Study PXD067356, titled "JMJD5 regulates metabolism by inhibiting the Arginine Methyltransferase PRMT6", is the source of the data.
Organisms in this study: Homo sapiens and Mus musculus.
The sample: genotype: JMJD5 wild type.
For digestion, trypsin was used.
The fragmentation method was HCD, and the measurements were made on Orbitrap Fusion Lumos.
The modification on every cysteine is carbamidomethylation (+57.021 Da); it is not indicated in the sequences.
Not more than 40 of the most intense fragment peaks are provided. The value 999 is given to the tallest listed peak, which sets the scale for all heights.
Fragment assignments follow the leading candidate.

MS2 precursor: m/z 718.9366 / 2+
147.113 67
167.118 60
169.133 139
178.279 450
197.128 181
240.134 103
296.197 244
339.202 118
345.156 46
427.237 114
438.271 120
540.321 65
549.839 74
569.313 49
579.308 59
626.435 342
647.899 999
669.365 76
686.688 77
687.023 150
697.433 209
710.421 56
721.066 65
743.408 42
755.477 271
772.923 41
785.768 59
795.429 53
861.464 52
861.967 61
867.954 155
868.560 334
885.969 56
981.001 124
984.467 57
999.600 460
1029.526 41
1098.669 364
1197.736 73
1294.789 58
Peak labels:
147.11 → y1 +K
626.44 → y5
755.48 → y6 +E
868.56 → y7 +L
999.60 → y8 +M
1098.67 → y9 +V
549.84 → y9++
1197.74 → y10 +V
1294.79 → y11 +P
647.90 → y11++
240.13 → b2 +[Carbamyl]-VP
339.20 → b3 +V
438.27 → b4 +V
569.31 → b5 +M
710.42 → prec-NH3++
169.13 → internal PV-CO
197.13 → internal PV
296.20 → internal PVV
427.24 → internal PVVM
540.32 → internal PVVML
669.37 → internal PVVMLE
Proposed peptides: {"[Carbamyl]-VPVVMLEPIRIK": "85%"}
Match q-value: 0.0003